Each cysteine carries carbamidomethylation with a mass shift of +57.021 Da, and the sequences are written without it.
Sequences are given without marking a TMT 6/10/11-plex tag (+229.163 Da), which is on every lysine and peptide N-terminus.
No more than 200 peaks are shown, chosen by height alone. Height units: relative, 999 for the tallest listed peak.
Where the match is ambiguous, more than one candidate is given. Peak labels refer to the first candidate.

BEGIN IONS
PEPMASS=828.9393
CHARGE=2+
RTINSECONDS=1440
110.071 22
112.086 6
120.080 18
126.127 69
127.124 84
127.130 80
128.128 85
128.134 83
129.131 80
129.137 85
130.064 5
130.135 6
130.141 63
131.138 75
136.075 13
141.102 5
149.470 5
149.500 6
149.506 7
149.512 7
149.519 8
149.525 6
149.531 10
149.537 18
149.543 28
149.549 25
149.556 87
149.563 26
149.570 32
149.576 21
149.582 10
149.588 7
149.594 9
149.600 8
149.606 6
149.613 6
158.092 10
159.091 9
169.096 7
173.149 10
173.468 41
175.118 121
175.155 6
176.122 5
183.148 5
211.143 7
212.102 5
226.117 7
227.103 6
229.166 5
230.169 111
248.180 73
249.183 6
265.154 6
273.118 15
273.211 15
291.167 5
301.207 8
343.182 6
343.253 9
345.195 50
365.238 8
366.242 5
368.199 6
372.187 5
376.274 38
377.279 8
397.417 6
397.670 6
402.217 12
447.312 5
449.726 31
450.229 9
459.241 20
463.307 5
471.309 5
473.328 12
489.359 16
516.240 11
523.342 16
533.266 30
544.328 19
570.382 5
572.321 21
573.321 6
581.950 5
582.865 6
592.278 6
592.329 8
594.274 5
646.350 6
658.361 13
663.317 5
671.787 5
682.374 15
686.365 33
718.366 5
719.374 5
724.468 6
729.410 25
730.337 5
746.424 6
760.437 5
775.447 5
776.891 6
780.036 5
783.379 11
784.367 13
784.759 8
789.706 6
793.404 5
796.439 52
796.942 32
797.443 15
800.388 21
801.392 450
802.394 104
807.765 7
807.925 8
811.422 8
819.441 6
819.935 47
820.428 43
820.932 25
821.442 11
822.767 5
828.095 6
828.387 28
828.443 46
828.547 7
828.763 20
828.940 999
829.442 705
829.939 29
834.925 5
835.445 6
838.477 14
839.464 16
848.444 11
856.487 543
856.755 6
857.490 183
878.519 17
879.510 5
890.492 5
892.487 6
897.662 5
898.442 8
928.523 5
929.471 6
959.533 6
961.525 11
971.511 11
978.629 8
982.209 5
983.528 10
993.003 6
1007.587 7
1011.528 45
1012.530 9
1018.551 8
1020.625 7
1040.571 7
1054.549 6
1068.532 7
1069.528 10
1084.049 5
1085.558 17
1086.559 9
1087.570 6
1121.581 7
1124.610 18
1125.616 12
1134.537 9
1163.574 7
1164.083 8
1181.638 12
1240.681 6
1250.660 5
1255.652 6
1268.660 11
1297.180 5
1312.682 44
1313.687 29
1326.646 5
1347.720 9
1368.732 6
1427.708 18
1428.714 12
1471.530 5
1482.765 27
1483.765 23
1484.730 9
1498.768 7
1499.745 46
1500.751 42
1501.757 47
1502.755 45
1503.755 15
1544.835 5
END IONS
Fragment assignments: 175.118 -> y1 +R, 533.266 -> y5, 646.350 -> y6 +L, 856.487 -> y8 +PL, 971.511 -> y9 +D, 1085.558 -> y10 +N, 1255.652 -> y12 +GL, 1312.682 -> y13 +G, 345.195 -> b1 +D, 402.217 -> b2 +G, 459.241 -> b3 +G, 572.321 -> b4 +L, 686.365 -> b5 +N, 801.392 -> b6 +D, 898.442 -> b7 +P, 1011.528 -> b8 +L, 1124.610 -> b9 +L, 1181.638 -> b10 +G, 1268.660 -> b11 +S, 1482.765 -> b13 +VD, 158.092 -> y1-NH3, 273.118 -> y2-NH3, 372.187 -> y3-NH3, 516.240 -> y5-NH3, 838.477 -> y8-H2O, 839.464 -> y8-NH3, 1068.532 -> y10-NH3, 783.379 -> b6-H2O, 784.367 -> b6-NH3, 1250.660 -> b11-H2O, 544.328 -> a4, 983.528 -> a8, 819.935 -> precursor-H2O^2, 828.940 -> precursor^2, 183.148 -> internal PL-CO, 211.143 -> internal PL, 112.086 -> immonium R-NH3, 230.169 -> whole tag, 126.127 -> reporter, 127.124 -> reporter, 127.130 -> reporter, 128.128 -> reporter, 128.134 -> reporter, 129.131 -> reporter, 129.137 -> reporter, 130.135 -> reporter, 130.141 -> reporter, 131.138 -> reporter, 176.122 -> y1 iso1, 573.321 -> b4 iso1, 802.394 -> b6 iso1, 829.442 -> precursor^2 iso1, 829.939 -> precursor^2 iso2, 857.490 -> y8 iso1, 1012.530 -> b8 iso1, 1086.559 -> y10 iso1, 1087.570 -> y10 iso2, 1125.616 -> b9 iso1, 1313.687 -> y13 iso1, 1483.765 -> b13 iso1
Putative peptide: DGGLNDPLLGSVDR
Match confidence: 0.99
Formula: C67[13C]4H118N19[15N]O25; Explained intensity: 72%; Cleavages seen: 12 of 13; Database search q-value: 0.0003; Protein: DNA-directed RNA polymerase subunit (CTHT_0058480, G0SCU7); Position in protein: 52-65; Measured neutral mass: 1655.864 Da; Residues the ladder does not order: V12-D13

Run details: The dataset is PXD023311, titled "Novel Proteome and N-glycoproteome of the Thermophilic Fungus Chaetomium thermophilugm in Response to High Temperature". The sample originates from Thermochaetoides thermophila. Experimental condition: strain: CGMCC 3.17990; material: mycelium; medium: CCM medium; time: 3 days growth; temperature: 30, 50 and 55 °C mixed in one TMT set; fraction: 6. Digestion protease: trypsin. Spectra were acquired by HCD fragmentation; the instrument was Q Exactive Plus.